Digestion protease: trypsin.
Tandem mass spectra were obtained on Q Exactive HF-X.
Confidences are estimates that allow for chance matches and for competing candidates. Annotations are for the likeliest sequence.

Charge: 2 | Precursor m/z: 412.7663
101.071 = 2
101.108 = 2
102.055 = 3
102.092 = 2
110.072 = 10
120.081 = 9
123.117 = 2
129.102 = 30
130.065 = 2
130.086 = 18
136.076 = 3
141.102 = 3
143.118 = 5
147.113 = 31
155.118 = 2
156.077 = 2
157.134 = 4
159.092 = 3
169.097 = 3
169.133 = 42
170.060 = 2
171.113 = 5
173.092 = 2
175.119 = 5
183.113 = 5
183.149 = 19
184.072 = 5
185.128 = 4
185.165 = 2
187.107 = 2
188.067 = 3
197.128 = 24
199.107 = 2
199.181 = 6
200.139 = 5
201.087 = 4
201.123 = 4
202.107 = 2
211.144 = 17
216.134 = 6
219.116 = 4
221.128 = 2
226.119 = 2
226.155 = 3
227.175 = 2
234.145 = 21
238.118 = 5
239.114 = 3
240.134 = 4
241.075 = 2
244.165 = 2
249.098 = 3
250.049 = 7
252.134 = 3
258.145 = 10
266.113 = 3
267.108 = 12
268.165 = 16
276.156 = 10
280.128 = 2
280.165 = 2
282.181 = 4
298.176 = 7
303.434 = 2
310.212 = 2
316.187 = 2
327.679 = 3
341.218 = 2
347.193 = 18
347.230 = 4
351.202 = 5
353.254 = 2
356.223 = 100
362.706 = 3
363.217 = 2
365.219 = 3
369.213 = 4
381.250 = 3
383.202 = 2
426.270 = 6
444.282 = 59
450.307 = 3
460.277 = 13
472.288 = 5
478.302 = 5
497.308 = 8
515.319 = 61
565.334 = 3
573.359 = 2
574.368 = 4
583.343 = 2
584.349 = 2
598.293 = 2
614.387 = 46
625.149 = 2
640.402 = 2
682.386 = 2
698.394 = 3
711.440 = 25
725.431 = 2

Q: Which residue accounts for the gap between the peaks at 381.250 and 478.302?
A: The separation is 97.052, consistent with proline (P) at residue mass 97.053.

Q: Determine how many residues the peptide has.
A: 8 residues in total.

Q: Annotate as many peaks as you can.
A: y1 +K = 147.11; y2 +S = 234.15; y3 +L = 347.23; y4 +P = 444.28; y5 +A = 515.32; y6 +V = 614.39; y7 +P = 711.44; y7(2+) = 356.22; b2 +LP = 211.14; b3 +V = 310.21; b4 +A = 381.25; b5 +P = 478.30; y1-18 = 129.10; y1-17 = 130.09; y2-18 = 216.13; y4-18 = 426.27; y5-18 = 497.31; a2 = 183.15; a4 = 353.25; a5 = 450.31; AP-28 internal = 141.10; VA-28 internal = 143.12; AP internal = 169.10; PV-28 internal = 169.13; VA internal = 171.11; LS-18 internal = 183.11; PV internal = 197.13; LS internal = 201.12; PVA internal = 268.17; PLS-18 internal = 280.17; APL internal = 282.18; PLS internal = 298.18; PVAP internal = 365.22; APLS internal = 369.21; PVAPLS internal = 565.33; immonium K = 101.11

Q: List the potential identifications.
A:
* LPVAPLSK 99%

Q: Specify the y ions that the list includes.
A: y1, y2, y3, y4, y5, y6 and y7.

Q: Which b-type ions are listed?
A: b2, b3, b4 and b5.

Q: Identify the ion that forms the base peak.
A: What appears at m/z 356.223 is y7(2+), namely the last 7 residues (PVAPLSK), charge 2+.